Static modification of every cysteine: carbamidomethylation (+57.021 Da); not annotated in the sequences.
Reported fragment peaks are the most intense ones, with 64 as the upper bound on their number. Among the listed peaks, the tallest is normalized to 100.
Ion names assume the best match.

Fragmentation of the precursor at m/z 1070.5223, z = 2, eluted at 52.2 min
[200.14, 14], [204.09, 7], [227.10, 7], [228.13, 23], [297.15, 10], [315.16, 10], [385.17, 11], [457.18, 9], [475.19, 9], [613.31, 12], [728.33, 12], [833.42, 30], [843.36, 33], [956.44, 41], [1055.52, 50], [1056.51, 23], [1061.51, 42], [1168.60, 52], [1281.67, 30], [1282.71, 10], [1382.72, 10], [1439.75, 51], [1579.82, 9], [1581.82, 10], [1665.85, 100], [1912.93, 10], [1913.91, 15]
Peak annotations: 613.31 is y5, 728.33 is y6 +D, 843.36 is y7 +D, 956.44 is y8 +I, 1055.52 is y9 +V, 1168.60 is y10 +I, 1281.67 is y11 +I, 1382.72 is y12 +T, 1439.75 is y13 +G, 1665.85 is y15 +PE, 833.42 is y15^2, 1912.93 is y17 +SC, 228.13 is b2 +QV, 315.16 is b3 +S, 475.19 is b4 +C, 297.15 is b3-18, 457.18 is b4-18, 200.14 is a2, 1061.51 is prec-18^2, 227.10 is internal-PE, 385.17 is internal-PEGT
Proposed peptide: QVSCPEGTIIVIDDAFYGR [very high, 99%]
Precursor mass error: -0.3 ppm
Bond coverage: 12 of 18
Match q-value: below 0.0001
Residues the ladder does not order: Q1-V2, P5-E6, A15-R19

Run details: Species sampled: Nezara viridula. Sample conditions: material: salivary glands; sex and stage: mature female; extract: soluble protein extract, trypsin digest. Proteolysis: trypsin. The experiment used Q Exactive Plus as its mass spectrometer.